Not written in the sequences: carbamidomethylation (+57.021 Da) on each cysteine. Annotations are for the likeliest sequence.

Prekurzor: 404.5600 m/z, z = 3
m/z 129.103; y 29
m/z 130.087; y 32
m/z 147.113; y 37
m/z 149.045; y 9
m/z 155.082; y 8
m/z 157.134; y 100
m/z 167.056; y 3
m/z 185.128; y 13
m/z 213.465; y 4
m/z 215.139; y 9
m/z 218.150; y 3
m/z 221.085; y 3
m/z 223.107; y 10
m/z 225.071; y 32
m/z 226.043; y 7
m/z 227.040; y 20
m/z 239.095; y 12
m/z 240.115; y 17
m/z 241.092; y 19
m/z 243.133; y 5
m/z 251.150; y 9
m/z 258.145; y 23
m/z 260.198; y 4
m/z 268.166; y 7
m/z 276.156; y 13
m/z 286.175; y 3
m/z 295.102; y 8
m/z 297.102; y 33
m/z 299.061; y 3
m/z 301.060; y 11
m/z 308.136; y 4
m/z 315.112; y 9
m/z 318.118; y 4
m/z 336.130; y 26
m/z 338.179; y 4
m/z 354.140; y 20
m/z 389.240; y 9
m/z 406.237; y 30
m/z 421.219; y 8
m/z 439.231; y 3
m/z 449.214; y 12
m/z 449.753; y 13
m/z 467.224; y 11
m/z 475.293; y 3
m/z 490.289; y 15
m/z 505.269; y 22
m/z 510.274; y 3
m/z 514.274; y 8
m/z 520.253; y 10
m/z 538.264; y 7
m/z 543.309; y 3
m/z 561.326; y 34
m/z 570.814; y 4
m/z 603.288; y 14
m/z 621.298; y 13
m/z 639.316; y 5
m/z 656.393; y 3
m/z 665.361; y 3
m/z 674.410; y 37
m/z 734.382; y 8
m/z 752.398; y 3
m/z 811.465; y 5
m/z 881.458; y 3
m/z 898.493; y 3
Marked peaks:
147.113 → y1+
276.156 → y2+
389.240 → y3+
490.289 → y4+
561.326 → y5+
674.410 → y6+
811.465 → y7+
406.237 → y7++
898.493 → y8+
449.753 → y8++
514.274 → y9++
570.814 → y10++
185.128 → b2+
538.264 → b5+
129.103 → y1-H2O+
130.087 → y1-NH3+
258.145 → y2-H2O+
543.309 → y5-H2O+
656.393 → y6-H2O+
505.269 → y9-H2O++
520.253 → b5-H2O+
157.134 → a2+
286.175 → a3+
215.139 → int TL
243.133 → int IE
251.150 → int HL
336.130 → int ESH-H2O
354.140 → int ESH
467.224 → int IESH
Call: AIESHLATLEK
Probability: 99%
Theoretical neutral mass: 1210.6558 Da | Intensity explained: 63% | Cleavages seen: 10 of 10 | From protein: DUF465 domain-containing protein (BruAb1_1726, Q57BE0) | Residues: 2-12 | Protein's organism: Brucella abortus | Residues the ladder does not order: none

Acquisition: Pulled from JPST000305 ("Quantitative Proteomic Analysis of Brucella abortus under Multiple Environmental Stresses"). Species of origin: Brucella abortus. The sample: strain: 104-M; material: cells. Digestion enzyme: trypsin. Instrument = Q Exactive.